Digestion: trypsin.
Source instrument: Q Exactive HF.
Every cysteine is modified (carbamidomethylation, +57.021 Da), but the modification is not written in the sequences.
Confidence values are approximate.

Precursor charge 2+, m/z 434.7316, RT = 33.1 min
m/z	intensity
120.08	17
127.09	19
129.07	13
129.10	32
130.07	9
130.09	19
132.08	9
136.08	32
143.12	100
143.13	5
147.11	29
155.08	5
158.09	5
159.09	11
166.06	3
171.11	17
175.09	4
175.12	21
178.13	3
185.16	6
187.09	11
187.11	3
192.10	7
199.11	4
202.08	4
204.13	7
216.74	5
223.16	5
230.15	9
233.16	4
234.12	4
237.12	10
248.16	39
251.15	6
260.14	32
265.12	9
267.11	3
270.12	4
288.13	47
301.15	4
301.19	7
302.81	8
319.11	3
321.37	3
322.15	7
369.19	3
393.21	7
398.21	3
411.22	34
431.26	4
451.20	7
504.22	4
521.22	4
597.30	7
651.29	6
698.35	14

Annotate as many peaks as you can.
y1-H2O	129.10
y1-NH3	130.09
imm Y	136.08
a2	143.12
y1	147.11
imm W	159.09
b2	171.11
y2-H2O	230.15
int(YT-CO)	237.12
y2	248.16
int(TW-CO)	260.14
int(YT)	265.12
int(TW-H2O)	270.12
int(TW)	288.13
y3-H2O	393.21
y3	411.22
int(TWY)	451.20
y4	597.30
y5	698.35

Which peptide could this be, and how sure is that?
AVTWYTK 99%